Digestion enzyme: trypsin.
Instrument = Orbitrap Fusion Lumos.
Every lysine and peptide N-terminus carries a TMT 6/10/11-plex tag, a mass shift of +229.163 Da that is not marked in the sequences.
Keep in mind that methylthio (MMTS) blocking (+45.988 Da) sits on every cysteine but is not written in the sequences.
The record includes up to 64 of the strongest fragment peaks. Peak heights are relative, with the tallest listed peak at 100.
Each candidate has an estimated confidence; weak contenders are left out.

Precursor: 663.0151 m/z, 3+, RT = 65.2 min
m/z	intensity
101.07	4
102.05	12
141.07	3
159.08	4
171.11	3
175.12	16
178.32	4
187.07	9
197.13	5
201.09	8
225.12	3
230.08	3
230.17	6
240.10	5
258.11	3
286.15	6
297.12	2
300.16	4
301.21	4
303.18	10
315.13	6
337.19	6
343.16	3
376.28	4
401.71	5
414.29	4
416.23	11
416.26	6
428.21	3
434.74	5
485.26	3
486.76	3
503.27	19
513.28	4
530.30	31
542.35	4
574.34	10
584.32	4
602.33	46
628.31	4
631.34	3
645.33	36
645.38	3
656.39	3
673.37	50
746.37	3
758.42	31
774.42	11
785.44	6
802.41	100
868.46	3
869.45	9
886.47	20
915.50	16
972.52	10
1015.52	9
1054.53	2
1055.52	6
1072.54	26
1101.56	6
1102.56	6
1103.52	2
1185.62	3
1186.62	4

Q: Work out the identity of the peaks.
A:
175.12  y1
303.18  y2
416.26  y3
530.30  y4
645.33  y5
758.42  y6
886.47  y7
1015.52  y8
1072.54  y9
1185.62  y10
301.21  b1
416.23  b2
503.27  b3
602.33  b4
673.37  b5
802.41  b6
915.50  b7
972.52  b8
1101.56  b9
286.15  y2-17
513.28  y4-17
628.31  y5-17
868.46  y7-18
869.45  y7-17
434.74  y7-18(2+)
1054.53  y9-18
1055.52  y9-17
485.26  b3-18
584.32  b4-18
574.34  a4
645.38  a5
774.42  a6
159.08  GE-28 internal
171.11  VA internal
187.07  GE internal
201.09  AE internal
230.08  DN internal
240.10  EQ-18 internal
258.11  EQ internal
297.12  GEQ-18 internal
300.16  VAE internal
315.13  GEQ internal
343.16  IDN internal
428.21  LGEQ internal
101.07  Q immonium
102.05  E immonium
230.17  intact tag
1102.56  b9+i
1186.62  y10+i

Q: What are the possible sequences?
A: ADSVAELGEQIDNLQR 99%

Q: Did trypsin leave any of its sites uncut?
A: None were missed.

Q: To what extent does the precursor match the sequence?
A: The m/z calculates to 663.0146, so the error is +0.7 ppm.

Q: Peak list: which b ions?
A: b1, b2, b3, b4, b5, b6, b7, b8 and b9.

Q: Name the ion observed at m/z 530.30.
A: That peak, m/z 530.30, is y4: the last 4 residues (NLQR), charge 1+.